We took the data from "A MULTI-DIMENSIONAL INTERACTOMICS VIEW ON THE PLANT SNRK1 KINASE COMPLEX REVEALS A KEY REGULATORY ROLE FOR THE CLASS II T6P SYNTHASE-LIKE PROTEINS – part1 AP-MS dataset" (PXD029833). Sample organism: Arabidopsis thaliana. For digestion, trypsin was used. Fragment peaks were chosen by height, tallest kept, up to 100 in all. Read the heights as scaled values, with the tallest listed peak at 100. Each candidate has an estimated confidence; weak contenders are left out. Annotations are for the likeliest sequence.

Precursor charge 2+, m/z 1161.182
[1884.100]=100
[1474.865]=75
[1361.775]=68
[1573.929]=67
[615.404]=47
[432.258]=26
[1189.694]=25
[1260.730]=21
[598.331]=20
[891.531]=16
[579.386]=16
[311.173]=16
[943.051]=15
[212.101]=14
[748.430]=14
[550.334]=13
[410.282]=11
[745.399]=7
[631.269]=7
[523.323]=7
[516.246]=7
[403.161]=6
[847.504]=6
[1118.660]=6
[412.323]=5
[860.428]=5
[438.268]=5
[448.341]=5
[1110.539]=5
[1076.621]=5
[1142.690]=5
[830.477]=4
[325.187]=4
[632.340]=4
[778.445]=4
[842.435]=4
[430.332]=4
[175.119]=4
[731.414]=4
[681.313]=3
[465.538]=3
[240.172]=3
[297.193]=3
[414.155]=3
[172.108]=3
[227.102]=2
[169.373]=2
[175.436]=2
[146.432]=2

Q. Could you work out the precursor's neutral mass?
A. With 1.00728 as the proton mass, (m/z − 1.00728) × 2 = 2320.349 Da.

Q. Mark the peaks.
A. 175.119 = y1 +R, 550.334 = y4 +YIV, 778.445 = y6 +EV, 891.531 = y7 +L, 1118.660 = y9 +NI, 1189.694 = y10 +A, 1260.730 = y11 +A, 1361.775 = y12 +T, 1474.865 = y13 +I, 1573.929 = y14 +V, 1884.100 = y17 +PNV, 325.187 = b4, 438.268 = b5 +L, 748.430 = b8 +PNV, 847.504 = b9 +V, 632.340 = b7-NH3, 731.414 = b8-NH3, 830.477 = b9-NH3, 297.193 = a4, 212.101 = internal PN, 311.173 = internal PNV, 523.323 = internal PNVVI

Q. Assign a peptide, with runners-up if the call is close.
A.
1. GIGPLPNVVITAANILEVYIVR: 99%